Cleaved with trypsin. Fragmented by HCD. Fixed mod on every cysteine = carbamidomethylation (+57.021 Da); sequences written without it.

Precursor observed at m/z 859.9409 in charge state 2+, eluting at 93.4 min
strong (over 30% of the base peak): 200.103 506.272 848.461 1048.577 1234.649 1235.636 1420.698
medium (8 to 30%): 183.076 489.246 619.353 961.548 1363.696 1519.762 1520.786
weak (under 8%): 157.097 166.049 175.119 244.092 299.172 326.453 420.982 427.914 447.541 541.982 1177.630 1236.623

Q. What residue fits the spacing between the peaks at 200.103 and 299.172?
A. The residue mass of valine (V) is 99.068, which matches the gap of 99.069.

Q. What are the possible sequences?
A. AQVGEGESIGTAIPAYR (0.99)

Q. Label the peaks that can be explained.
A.
y4: 506.272
y8: 848.461
y14: 1420.698
b2: 200.103
y10: 1048.577
y12: 1234.649
y9: 961.548
y15: 1519.762
b2-NH3: 183.076
y13: 1363.696
y4-NH3: 489.246
y5: 619.353
y1: 175.119
y11: 1177.630
internal GEG: 244.092
b3: 299.172
internal VG: 157.097

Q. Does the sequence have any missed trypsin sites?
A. No site was missed.

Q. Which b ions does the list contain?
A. b2 and b3.